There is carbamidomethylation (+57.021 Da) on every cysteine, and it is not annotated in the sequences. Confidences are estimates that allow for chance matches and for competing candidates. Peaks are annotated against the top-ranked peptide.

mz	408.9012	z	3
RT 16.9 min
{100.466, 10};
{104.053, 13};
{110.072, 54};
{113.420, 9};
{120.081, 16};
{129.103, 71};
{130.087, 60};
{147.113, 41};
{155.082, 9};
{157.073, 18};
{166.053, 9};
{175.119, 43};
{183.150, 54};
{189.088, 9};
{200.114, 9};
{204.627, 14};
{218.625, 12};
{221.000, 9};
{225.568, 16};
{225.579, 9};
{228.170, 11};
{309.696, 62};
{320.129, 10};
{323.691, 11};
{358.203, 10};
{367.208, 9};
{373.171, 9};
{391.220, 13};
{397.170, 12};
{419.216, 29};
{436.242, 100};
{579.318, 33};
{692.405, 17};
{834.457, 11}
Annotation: 436.242 [b3], 129.103 [y1-H2O], 130.087 [y1-NH3], 110.072 [imm. H], 147.113 [y1], 579.318 [y5], 419.216 [b3-NH3], 692.405 [y6], 104.053 [imm. M], 218.625 [b3++], 323.691 [b5++], 834.457 [b7], 358.203 [b6-H2O++], 320.129 [internal STM], 367.208 [b6++], 200.114 [b1], 189.088 [internal ST]
Peptide: (carb)-RVHPISTMIK, probability 85% / something unlisted, probability 15%
Formula: C53H93N17O14S
Mass error: +0.7 ppm
Explained intensity: 61%
Bond coverage: 7 of 9
From protein: L-lactate dehydrogenase A chain (Ldha, P06151)
Position in protein: 269-278

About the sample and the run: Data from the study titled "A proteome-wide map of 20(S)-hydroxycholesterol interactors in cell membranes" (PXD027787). Sample from Mus musculus. The sample: strain: NIH3T3; material: cell lysate; extract: biotinylated 20(S)-hydroxycholesterol probe pulldown. The digesting enzyme was trypsin. Method used for fragmentation: HCD.